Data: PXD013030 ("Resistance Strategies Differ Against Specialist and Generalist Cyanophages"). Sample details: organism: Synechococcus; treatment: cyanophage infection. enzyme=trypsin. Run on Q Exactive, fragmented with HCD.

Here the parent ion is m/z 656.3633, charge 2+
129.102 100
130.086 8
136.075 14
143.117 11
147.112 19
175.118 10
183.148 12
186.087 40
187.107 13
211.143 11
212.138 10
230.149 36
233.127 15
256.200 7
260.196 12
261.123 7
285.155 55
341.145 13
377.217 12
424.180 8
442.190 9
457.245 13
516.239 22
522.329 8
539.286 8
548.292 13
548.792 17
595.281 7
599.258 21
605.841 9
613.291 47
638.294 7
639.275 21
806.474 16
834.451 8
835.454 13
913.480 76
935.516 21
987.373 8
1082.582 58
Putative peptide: TKFEGQVYVLK (90%)
Modifications: none
Formula: C62H98N14O17
Monoisotopic mass: 1310.7234 Da
Matched intensity: 46%
Bonds covered: 7 of 10
Observed mass: 1310.712 Da
Residues the ladder does not order: G5-V7, Y8-V9
Peak assignments:
129.102	y(1)-H2O
130.086	y(1)-NH3
136.075	Y immonium
147.112	y(1)
212.138	b(2)-H2O
230.149	b(2)
260.196	y(2)
285.155	int. GQV
377.217	b(3)
522.329	y(4)
605.841	y(10)++
806.474	y(7)
935.516	y(8)
1082.582	y(9)